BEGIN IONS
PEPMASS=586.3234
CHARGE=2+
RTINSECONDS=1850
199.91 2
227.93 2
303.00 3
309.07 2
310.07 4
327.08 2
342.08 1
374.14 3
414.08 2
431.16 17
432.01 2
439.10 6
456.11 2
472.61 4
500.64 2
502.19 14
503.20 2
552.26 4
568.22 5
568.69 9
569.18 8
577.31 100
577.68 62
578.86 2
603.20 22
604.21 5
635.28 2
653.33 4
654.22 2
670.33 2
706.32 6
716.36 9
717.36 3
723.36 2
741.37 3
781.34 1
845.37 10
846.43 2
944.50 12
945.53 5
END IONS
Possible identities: {"QVVELTAGAQR": "99%"}
Modifications: none
Formula: C49H86N16O17
Monoisotopic mass: 1170.6357 Da
Bonds covered: 8 of 10
Fragment assignments: 303.00 y2; 374.14 y3; 431.16 y4; 502.19 y5; 603.20 y6; 716.36 y7; 845.37 y8; 944.50 y9; 472.61 y9(2+); 227.93 b2; 456.11 b4; 569.18 b5; 670.33 b6; 741.37 b7; 310.07 b3-NH3; 439.10 b4-NH3; 552.26 b5-NH3; 653.33 b6-NH3; 723.36 b7-H2O; 781.34 b8-NH3; 577.31 p-H2O(2+); 432.01 y4 13C; 503.20 y5 13C; 604.21 y6 13C; 654.22 b6-NH3 13C; 717.36 y7 13C; 846.43 y8 13C; 945.53 y9 13C

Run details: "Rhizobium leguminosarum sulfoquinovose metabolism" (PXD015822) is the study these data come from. The sample derives from Rhizobium cf. leguminosarum. Digest: trypsin. Acquisition details: instrument LTQ Orbitrap Elite, fragmentation CID. Fragment masses are of low resolution, good to about 0.5 m/z.